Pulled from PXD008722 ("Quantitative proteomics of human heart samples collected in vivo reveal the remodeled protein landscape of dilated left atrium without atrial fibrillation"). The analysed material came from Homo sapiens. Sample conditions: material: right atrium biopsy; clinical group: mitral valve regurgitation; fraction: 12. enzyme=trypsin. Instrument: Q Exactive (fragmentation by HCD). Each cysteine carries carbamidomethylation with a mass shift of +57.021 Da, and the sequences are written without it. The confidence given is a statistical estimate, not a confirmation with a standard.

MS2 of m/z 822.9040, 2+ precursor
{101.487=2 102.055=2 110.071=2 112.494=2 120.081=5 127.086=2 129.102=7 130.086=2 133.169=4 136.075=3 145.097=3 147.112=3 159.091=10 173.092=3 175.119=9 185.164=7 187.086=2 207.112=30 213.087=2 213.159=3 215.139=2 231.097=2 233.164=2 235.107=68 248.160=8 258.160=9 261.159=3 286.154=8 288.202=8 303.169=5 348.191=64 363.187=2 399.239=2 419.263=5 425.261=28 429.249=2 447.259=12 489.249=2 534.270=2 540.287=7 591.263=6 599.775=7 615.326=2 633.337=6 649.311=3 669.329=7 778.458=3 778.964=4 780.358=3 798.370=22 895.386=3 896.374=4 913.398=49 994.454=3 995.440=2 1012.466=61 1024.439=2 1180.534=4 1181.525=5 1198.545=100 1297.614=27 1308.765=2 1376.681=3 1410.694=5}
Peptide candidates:
- SFLVWVN[+0.9840]EEDHLR 99%
Formula: C75H109N19O23 | Calculated monoisotopic mass: 1643.7944 Da | Precursor error: -0.6 ppm | Intensity explained: 89% | Species: Homo sapiens | Observed mass: 1643.793 Da
Fragment assignments: y1 at 175.119, y2 at 288.202, y3 at 425.261, y4 at 540.287, y5 at 669.329, y6 at 798.370, y7 at 913.398, y8 at 1012.466, y9 at 1198.545, y9^2 at 599.775, y10 at 1297.614, y10^2 at 649.311, y11 at 1410.694, b2 at 235.107, b3 at 348.191, b4 at 447.259, b5 at 633.337, y6-18 at 780.358, y7-18 at 895.386, y7-17 at 896.374, y8-18 at 994.454, y8-17 at 995.440, y9-18 at 1180.534, y9-17 at 1181.525, y9-17^2 at 591.263, b4-18 at 429.249, b5-18 at 615.326, a2 at 207.112, a4 at 419.263, int. LV-28 at 185.164, int. LV at 213.159, int. FL-28 at 233.164, int. VW-28 at 258.160, int. FL at 261.159, int. VW at 286.154, int. LVW at 399.239, immonium E at 102.055, immonium H at 110.071, immonium F at 120.081, immonium W at 159.091